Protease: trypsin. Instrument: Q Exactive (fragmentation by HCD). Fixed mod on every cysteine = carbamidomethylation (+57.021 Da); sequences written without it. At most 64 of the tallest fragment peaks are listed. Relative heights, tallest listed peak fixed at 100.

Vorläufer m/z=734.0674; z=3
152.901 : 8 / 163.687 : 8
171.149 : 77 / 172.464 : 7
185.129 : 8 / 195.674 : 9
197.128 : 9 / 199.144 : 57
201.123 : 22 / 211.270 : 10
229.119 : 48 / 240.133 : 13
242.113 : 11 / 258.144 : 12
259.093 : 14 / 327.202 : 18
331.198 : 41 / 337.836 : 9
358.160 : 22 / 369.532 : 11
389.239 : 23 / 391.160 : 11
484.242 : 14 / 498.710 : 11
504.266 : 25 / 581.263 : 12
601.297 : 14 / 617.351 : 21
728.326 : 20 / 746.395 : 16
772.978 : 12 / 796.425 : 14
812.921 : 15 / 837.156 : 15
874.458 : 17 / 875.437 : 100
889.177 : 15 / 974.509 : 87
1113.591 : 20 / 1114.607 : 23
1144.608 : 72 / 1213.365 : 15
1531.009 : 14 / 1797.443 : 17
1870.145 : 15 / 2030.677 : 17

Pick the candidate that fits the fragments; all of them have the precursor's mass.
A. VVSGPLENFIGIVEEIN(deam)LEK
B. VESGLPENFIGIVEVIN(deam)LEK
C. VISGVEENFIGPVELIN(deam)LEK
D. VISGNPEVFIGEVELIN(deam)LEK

Answer: A

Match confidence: 0.99
What each peak is: [(171.15, "a2"), (199.14, "b2"), (201.12, "int. VE-CO"), (229.12, "int. VE"), (242.11, "int. SGP"), (258.14, "y2-H2O"), (259.09, "int. EE"), (358.16, "int. VEE"), (389.24, "y3"), (391.16, "int. ENF"), (504.27, "y4"), (601.30, "int. PLENF"), (617.35, "y5"), (746.40, "y6"), (796.43, "b8"), (875.44, "y7"), (974.51, "y8"), (1113.59, "b11"), (1144.61, "y10")]